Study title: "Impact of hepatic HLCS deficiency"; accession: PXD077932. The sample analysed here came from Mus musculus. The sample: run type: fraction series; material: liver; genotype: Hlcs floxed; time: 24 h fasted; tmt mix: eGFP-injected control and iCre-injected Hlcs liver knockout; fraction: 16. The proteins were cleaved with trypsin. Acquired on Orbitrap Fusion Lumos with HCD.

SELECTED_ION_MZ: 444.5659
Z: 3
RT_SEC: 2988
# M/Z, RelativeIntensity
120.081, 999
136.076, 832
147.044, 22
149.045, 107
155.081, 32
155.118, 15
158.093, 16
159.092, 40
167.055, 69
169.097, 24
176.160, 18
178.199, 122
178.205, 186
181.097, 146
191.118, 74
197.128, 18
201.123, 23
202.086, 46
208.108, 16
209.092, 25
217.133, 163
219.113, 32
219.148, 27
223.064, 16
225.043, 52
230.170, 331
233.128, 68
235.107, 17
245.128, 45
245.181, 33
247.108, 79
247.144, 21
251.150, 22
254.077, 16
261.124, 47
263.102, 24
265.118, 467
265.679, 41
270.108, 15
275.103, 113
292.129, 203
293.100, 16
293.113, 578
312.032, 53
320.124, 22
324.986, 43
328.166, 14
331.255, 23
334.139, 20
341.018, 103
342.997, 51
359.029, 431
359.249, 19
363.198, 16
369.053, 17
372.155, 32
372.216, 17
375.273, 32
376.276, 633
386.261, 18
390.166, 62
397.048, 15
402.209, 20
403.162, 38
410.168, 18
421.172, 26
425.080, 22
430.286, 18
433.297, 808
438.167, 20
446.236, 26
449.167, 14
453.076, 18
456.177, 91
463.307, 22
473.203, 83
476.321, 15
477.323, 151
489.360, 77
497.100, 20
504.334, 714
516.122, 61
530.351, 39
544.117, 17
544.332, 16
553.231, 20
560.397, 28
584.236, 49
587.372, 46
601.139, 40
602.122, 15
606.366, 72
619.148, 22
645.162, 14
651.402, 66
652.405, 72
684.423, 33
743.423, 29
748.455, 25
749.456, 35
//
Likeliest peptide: YEYQPFAGK(+229.16)
Probability correct: 0.99
Precursor error: -0.1 ppm
Matched intensity: 65%
From protein: WD repeat-containing protein 1 (Wdr1, O88342)
Residues: 96-104
Species: Mus musculus
Observed mass: 1330.676 Da
Order not shown by the fragments: Y1-E2
Fragment matches: 120.08 -> immonium F; 136.08 -> immonium Y; 191.12 -> internal-FA-28; 217.13 -> internal-PF-28; 219.11 -> internal-FA; 230.17 -> whole tag; 245.13 -> internal-PF; 265.12 -> a2; 275.10 -> b2-18; 292.13 -> internal-YQ; 293.11 -> b2; 359.25 -> y1-17; 376.28 -> y1; 403.16 -> internal-EYQ-18; 421.17 -> internal-EYQ; 433.30 -> y2; 438.17 -> b3-18; 456.18 -> b3; 504.33 -> y3; 584.24 -> b4; 651.40 -> y4; 748.46 -> y5